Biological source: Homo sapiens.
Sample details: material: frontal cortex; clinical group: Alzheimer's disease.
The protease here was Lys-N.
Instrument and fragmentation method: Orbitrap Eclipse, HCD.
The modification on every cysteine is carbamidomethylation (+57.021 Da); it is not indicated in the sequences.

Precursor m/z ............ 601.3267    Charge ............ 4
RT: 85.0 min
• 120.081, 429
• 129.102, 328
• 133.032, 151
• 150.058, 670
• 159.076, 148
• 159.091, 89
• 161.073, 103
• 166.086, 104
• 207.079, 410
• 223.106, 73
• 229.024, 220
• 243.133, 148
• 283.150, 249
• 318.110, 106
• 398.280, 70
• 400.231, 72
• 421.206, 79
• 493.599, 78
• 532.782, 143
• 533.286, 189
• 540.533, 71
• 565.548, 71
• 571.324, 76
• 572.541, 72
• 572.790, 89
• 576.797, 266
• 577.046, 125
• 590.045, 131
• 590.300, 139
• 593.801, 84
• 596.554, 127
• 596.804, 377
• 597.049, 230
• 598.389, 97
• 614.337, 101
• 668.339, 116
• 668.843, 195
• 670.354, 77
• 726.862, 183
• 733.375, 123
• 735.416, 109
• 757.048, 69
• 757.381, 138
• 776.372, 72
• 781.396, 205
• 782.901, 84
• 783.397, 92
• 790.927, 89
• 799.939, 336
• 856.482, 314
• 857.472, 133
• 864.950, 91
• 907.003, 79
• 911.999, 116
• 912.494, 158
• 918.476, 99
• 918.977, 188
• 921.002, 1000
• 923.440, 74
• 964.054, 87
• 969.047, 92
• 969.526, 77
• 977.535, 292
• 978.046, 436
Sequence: KGVITVKDGKTLNDELEIIEGM (prob. 0.90)
PTMs: none
Formula: C104H180N26O36S
Error: +0.1 ppm
Cleavages seen: 10 of 21
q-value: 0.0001
Protein's organism: Homo sapiens
Annotation:
y1 +M: 150.06
y2 +G: 207.08
y14²⁺: 781.40
b4: 398.28
b6 +TV: 598.39
b14²⁺: 735.42
b15²⁺ +E: 799.94
b16²⁺ +L: 856.48
b16³⁺: 571.32
b17²⁺ +E: 921.00
b17³⁺: 614.34
b18²⁺ +I: 977.54
y3-H2O: 318.11
b15-H2O²⁺: 790.93
b17-H2O²⁺: 912.00
b17-NH3²⁺: 912.49